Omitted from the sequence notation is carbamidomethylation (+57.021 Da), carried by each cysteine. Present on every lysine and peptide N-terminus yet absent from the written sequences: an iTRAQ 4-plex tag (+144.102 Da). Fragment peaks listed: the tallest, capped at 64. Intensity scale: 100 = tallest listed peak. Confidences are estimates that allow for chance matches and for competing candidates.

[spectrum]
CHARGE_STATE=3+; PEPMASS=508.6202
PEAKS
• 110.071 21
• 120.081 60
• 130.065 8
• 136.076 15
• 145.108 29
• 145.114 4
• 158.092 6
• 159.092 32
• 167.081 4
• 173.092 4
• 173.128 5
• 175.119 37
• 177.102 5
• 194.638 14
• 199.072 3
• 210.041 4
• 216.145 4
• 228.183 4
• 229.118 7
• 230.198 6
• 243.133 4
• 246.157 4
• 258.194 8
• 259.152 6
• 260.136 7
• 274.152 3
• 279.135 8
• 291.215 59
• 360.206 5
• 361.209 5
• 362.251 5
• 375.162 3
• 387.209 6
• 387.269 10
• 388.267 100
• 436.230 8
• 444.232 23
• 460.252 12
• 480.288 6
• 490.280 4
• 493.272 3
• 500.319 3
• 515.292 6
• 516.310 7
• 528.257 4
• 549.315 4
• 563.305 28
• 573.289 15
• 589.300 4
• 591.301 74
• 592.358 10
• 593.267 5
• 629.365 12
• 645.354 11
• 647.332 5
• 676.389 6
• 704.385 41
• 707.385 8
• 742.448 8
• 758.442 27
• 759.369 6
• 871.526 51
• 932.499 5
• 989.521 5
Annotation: 120.081 (imm. F), 145.108 (intact tag), 194.638 (y2++), 229.118 (int(LD)), 259.152 (b1+), 291.215 (y1+), 387.209 (b2+), 388.267 (y2+), 444.232 (b3+), 563.305 (a4+), 573.289 (b4-H2O+), 591.301 (b4+), 592.358 (y4+), 676.389 (a5+), 704.385 (b5+), 707.385 (y5+), 932.499 (b7+), 989.521 (b8+)
Possible sequences:
  NQGFILDGFPK (99%)
Modifications: only the fixed ones
Formula: C66[13C]6H110N16[15N]2O18
Theoretical neutral mass: 1522.8387 Da
Bonds covered: 10 of 10
From protein: Adenylate kinase 7 (Ak7, Q9D2H2)
Position in protein: 366-376
Taxon: Mus musculus
Precursor neutral mass: 1522.839 Da

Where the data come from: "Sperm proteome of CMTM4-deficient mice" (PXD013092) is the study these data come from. Material from Mus musculus was analysed. Conditions of this sample: material: sperm; itraq mix: Cmtm4 knockout and wild type. The sample was digested using trypsin. Spectrometer: Q Exactive.